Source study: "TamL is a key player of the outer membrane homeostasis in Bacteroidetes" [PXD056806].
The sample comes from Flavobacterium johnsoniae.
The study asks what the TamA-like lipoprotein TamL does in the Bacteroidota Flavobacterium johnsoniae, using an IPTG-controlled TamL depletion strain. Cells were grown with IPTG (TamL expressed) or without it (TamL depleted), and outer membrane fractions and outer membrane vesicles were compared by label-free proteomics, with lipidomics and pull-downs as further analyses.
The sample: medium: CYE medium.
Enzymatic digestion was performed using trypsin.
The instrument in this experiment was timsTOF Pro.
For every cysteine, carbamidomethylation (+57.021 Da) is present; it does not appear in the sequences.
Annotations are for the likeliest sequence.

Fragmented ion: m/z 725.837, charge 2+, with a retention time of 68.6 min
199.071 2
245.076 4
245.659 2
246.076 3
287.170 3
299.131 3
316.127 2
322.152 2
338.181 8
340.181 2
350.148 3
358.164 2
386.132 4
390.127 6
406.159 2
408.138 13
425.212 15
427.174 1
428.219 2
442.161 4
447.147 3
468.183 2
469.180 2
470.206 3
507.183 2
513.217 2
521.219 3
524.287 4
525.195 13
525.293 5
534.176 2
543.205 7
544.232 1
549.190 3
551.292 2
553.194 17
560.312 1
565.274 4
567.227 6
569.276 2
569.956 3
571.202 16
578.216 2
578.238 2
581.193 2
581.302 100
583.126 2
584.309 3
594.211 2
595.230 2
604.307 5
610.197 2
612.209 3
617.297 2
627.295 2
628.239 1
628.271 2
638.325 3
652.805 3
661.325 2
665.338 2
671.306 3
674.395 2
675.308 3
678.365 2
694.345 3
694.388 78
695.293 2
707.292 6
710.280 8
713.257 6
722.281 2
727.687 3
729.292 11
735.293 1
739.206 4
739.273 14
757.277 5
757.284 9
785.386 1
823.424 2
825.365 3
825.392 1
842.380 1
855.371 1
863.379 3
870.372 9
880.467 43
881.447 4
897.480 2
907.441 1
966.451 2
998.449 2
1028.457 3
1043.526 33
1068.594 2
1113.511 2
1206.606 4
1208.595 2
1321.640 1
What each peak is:
- 245.076: b2
- 322.152: int(YW-CO)
- 338.181: y2
- 350.148: int(YW)
- 390.127: b3-H2O
- 408.138: b3
- 425.212: y3
- 442.161: int(DYY)
- 524.287: y4
- 543.205: a4
- 553.194: b4-H2O
- 571.202: b4
- 581.302: y5
- 628.239: int(DYYW)
- 652.805: y10-NH3 2+
- 661.325: y10 2+
- 694.388: y6
- 729.292: a5
- 739.273: b5-H2O
- 757.284: b5
- 870.372: b6
- 880.467: y7
- 1043.526: y8
- 1113.511: b9
- 1206.606: y9
- 1321.640: y10
Peptide: EDYYWIGVSYR, 99%
PTMs: none | Molecular formula: C69H91N15O20 | Calculated monoisotopic mass: 1449.6565 Da | Share of listed intensity explained: 67% | Bonds covered: 9 of 10 | Precursor neutral mass: 1449.659 Da | Peptide ends: one end was not made by the enzyme | Order taken from the database: Y10-R11